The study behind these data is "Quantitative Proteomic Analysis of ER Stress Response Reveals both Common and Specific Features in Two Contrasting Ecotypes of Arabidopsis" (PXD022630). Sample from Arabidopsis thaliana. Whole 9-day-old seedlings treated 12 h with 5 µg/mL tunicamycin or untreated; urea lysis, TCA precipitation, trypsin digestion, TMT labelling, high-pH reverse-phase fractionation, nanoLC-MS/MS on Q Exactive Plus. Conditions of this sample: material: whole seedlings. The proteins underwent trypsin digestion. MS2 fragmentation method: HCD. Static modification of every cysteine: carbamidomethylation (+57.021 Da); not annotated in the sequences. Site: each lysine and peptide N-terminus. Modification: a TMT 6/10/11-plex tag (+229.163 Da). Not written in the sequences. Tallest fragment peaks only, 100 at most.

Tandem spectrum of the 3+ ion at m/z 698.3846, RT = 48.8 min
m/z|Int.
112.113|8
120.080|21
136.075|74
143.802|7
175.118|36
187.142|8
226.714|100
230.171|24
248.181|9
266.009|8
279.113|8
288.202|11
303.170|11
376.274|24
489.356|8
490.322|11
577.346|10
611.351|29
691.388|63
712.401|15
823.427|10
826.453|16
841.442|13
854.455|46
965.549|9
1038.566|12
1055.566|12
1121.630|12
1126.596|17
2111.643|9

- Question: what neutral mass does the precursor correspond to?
  M = (m/z − 1.00728) × 3 = 2092.132 Da.

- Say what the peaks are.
  175.118 = y1 | 288.202 = y2 | 611.351 = y5 | 712.401 = y6 | 841.442 = y7 | 1055.566 = y9 | 1126.596 = y10 | 490.322 = b2 | 577.346 = b3 | 691.388 = b4 | 854.455 = b5 | 1038.566 = b7 | 823.427 = y7-18 | 1121.630 = b8-18 | 826.453 = a5 | 120.080 = immonium F | 136.075 = immonium Y | 230.171 = intact tag

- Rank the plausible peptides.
  FISNYLATLETPPELR (very high)

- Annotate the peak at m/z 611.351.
  The ion y5 accounts for m/z 611.351: the last 5 residues (PPELR), charge 1+.

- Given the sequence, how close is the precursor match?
  Theory gives m/z 698.3875; the error is then -4.2 ppm.

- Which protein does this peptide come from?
  Cyclin-L1-1 (CYCL1-1, Q8RWV3), residues 157 to 172; it is shared, with other genes numbering 3.

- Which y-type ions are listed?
  y1, y2, y5, y6, y7, y9 and y10.